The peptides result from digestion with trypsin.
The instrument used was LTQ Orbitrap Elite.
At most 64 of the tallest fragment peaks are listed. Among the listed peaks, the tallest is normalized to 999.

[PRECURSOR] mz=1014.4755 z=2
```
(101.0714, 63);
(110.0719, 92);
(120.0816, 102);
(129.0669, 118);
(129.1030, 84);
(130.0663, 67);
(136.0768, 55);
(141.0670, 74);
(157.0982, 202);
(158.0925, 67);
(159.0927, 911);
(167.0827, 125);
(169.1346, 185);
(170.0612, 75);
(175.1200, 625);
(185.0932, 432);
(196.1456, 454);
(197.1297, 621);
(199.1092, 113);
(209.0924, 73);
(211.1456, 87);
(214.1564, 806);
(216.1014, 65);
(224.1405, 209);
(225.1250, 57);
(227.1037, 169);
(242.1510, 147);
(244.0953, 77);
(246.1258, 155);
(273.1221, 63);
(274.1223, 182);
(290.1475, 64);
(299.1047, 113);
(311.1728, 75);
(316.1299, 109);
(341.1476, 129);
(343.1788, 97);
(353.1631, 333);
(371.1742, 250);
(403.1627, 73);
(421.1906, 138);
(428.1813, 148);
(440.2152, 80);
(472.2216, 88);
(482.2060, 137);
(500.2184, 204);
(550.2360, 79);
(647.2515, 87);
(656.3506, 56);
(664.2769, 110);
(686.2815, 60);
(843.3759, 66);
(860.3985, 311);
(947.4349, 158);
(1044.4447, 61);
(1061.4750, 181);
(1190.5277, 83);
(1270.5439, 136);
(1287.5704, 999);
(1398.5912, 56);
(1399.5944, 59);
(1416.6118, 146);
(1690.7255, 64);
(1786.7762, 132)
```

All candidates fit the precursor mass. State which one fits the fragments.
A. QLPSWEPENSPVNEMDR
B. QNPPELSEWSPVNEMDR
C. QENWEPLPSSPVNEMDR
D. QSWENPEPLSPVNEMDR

Which one? A, QLPSWEPENSPVNEMDR.

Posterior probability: 99%
Interpreted peaks: y1 = 175.1200, y2 = 290.1475, y3 = 421.1906, y4 = 550.2360, y5 = 664.2769, y7 = 860.3985, y8 = 947.4349, y9 = 1061.4750, y10 = 1190.5277, y11 = 1287.5704, y12 = 1416.6118, y15 = 1786.7762, b2 = 242.1510, y1-17 = 158.0925, y2-17 = 273.1221, y5-17 = 647.2515, y7-17 = 843.3759, y9-17 = 1044.4447, y11-17 = 1270.5439, y12-18 = 1398.5912, y12-17 = 1399.5944, b2-18 = 224.1405, b2-17 = 225.1250, a1 = 101.0714, a2 = 214.1564, int(PS-28) = 157.0982, int(PS-18) = 167.0827, int(PV-28) = 169.1346, int(PS) = 185.0932, int(PV) = 197.1297, int(EP-28) = 199.1092, int(EP-18) = 209.0924, int(LP) = 211.1456, int(EN-28) = 216.1014, int(EP) = 227.1037, int(EN) = 244.0953, int(SW-28) = 246.1258, int(SW) = 274.1223, int(PVN) = 311.1728, int(WE) = 316.1299, int(PEN) = 341.1476, int(PSW-18) = 353.1631, int(PSW) = 371.1742, int(SWE) = 403.1627, int(PENS) = 428.1813, int(PVNE) = 440.2152, int(PSWE) = 500.2184, int(PVNEMD) = 686.2815, imm(W) = 159.0927